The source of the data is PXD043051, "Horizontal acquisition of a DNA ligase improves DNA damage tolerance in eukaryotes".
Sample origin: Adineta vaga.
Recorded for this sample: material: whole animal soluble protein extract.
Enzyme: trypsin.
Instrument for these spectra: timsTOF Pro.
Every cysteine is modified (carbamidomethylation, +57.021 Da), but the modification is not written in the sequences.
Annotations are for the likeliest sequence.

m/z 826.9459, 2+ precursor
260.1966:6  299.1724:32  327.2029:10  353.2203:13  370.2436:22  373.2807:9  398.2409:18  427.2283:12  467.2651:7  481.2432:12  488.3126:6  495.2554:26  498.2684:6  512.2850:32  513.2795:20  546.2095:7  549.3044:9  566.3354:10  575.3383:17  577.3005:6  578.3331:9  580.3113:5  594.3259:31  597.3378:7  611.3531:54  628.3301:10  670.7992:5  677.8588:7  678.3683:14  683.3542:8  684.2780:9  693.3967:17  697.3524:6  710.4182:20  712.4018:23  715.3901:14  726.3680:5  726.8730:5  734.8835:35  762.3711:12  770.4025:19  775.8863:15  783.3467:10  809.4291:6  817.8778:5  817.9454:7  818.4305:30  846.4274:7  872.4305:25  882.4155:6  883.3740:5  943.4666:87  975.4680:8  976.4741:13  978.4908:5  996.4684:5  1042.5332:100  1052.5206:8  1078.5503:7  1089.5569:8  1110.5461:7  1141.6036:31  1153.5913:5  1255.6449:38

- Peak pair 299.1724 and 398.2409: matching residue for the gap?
  Difference 99.0685, in line with valine (V) (residue mass 99.0684).

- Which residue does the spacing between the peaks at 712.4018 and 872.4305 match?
  Delta = 160.0287; match: cysteine (C) with carbamidomethylation (residue mass 160.0306).

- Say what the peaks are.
  260.1966,y2
373.2807,y3
488.3126,y4
575.3383,y5
712.4018,y6
872.4305,y7
943.4666,y8
1042.5332,y9
1141.6036,y10
1255.6449,y11
628.3301,y11++
677.8588,y12++
734.8835,y13++
770.4025,y14++
299.1724,b3
398.2409,b4
512.2850,b5
611.3531,b6
710.4182,b7
1078.5503,b10
697.3524,b13++
726.3680,y13-NH3++
495.2554,b5-NH3
594.3259,b6-NH3
693.3967,b7-NH3
370.2436,a4
817.9454,precursor-H2O++
818.4305,precursor-NH3++
427.2283,internal NVNV
726.8730,y13-NH3++ isotope

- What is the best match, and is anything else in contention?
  {"LANVNVVACHSDLLK": "99%"}